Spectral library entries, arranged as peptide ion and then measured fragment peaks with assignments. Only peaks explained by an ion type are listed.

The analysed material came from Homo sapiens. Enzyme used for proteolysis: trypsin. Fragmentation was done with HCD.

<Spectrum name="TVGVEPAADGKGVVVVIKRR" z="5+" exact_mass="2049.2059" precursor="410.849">
<mz_values>173.128 513.350 175.119 102.055 258.144 466.296 489.975 522.326 201.123 605.907 404.608 404.274 663.422 698.942 357.211 734.456 240.133 486.254 329.219 442.616 385.771 435.305 355.159 468.245</mz_values>
<intensity_values>100 92 57 52 50 45 45 42 41 40 39 36 29 24 23 22 21 21 21 19 16 15 13 13</intensity_values>
<ann>"a2" "y9++" "y1" "E immonium" "b3" "y13+++" "y14+++" "y15+++" "b2" "y11++" "y11+++ iso1" "y11+++" "y12++" "y13++" "b4" "y14++" "b3-H2O" "b5" "a4" "y12+++" "y6++" "y7++" "internal PAAD" "b5-H2O"</ann>
</Spectrum>
Match probability: 0.99